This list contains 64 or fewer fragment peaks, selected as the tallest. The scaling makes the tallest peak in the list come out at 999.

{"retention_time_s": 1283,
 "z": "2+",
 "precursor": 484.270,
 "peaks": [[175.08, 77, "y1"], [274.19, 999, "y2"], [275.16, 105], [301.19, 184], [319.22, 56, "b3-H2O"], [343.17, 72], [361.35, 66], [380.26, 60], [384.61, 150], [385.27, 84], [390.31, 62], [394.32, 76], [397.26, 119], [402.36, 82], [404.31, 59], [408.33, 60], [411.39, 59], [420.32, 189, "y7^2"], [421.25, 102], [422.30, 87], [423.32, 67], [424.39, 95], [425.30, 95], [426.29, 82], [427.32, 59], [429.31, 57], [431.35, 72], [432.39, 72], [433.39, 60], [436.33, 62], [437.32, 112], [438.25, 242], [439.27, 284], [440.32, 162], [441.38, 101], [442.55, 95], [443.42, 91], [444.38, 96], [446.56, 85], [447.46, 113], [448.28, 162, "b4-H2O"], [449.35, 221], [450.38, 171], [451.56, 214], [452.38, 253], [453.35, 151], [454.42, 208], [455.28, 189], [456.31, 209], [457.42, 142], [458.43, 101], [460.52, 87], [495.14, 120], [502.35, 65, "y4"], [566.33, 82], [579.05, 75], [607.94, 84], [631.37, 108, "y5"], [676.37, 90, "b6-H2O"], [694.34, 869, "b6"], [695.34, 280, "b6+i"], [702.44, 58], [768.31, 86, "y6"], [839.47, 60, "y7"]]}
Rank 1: KAHELDVR (prob. 99%)
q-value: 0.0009
From protein: 60S ribosomal protein L32 (TCDM_14427, V5ATH5)
Position in protein: 112-119
Observed mass: 966.525 Da
Stretches of unproven order: L5-D6

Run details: Species sampled: Trypanosoma cruzi Dm28c. Experimental condition: strain: Dm28c; treatment: pull-down bait TcSub2. Proteins were digested with trypsin. The mass spectrometer was LTQ Orbitrap XL ETD. MS2 resolution: low (0.5 m/z tolerance).